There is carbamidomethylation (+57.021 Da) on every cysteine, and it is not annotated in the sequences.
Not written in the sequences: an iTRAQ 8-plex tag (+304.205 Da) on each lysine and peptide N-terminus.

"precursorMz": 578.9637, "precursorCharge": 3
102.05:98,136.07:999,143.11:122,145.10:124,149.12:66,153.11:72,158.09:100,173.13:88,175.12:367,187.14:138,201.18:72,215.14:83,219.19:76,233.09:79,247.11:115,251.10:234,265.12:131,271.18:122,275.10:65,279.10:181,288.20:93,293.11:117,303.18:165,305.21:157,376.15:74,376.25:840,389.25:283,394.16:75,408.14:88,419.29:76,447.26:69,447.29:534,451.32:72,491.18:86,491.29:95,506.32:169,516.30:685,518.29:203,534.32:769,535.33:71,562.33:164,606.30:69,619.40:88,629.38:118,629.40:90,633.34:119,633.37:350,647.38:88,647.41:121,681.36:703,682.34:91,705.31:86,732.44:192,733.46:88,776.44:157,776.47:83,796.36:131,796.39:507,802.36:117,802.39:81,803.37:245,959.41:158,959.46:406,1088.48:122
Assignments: 102.05 is Imm-E; 136.07 is Imm-Y; 158.09 is y1-NH3; 175.12 is y1; 187.14 is TI-CO internal; 215.14 is TI internal; 251.10 is YD-CO internal; 265.12 is EY-CO internal; 271.18 is y2-NH3; 279.10 is YD internal; 288.20 is y2; 293.11 is EY internal; 305.21 is whole tag; 376.15 is YET-H2O internal; 376.25 is b1; 389.25 is y3; 394.16 is YET internal; 408.14 is EYD internal; 419.29 is a2; 447.29 is b2; 506.32 is a3; 516.30 is b3-H2O; 518.29 is y4; 534.32 is b3; 619.40 is a4; 629.38 is b4-H2O; 647.41 is b4; 681.36 is y5; 776.44 is b5; 796.39 is y6; 959.46 is y7; 1088.48 is y8
Plausible peptides:
1. AASLEYDYETIR [0.99]
Modifications: only the fixed ones
Molecular formula: C70[13C]7H119N18[15N]O26
Matched intensity: 71%
Bond coverage: 11 of 11
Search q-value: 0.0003
From protein: Leukocyte receptor cluster member 4 (MBOAT7, A0ABI8AN38)
Precursor neutral mass: 1733.869 Da
Order not fixed by the main ion series: none

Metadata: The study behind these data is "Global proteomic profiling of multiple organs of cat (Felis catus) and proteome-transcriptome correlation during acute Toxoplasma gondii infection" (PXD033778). The sample was sourced from Felis catus. Recorded for this sample: time: 7 days post-infection. Protease for the digest: trypsin. Data were collected on TripleTOF 5600.